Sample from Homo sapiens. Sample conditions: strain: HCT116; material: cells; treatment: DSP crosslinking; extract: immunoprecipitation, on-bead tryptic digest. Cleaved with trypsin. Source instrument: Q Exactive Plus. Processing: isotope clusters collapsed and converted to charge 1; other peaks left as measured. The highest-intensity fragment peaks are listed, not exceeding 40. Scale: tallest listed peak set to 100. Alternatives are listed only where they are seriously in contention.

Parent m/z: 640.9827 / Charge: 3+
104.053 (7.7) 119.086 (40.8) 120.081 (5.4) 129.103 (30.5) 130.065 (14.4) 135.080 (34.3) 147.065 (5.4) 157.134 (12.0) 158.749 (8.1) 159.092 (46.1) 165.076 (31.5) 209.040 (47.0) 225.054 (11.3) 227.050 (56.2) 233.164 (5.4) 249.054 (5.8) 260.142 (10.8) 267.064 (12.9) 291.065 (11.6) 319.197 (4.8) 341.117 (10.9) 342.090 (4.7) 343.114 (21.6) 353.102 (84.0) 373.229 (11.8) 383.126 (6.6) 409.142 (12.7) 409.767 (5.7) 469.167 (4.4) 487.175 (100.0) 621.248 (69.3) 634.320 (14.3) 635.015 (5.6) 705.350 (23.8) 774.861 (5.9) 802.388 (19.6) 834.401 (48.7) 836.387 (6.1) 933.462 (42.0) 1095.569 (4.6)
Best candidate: MKIPSNMWVEAWETAK
P(correct): 99%
Monoisotopic mass: 1919.9274 Da
Precursor error: -0.6 ppm
Matched intensity: 29%
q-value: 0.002
Precursor neutral mass: 1919.926 Da
What each peak is: {"319.197": "y3+", "634.320": "y5+", "705.350": "y6+", "834.401": "y7+", "933.462": "y8+", "774.861": "y13++", "260.142": "b2+", "373.229": "b3+", "802.388": "b7+", "129.103": "y1-H2O+", "104.053": "imm M", "159.092": "imm W"}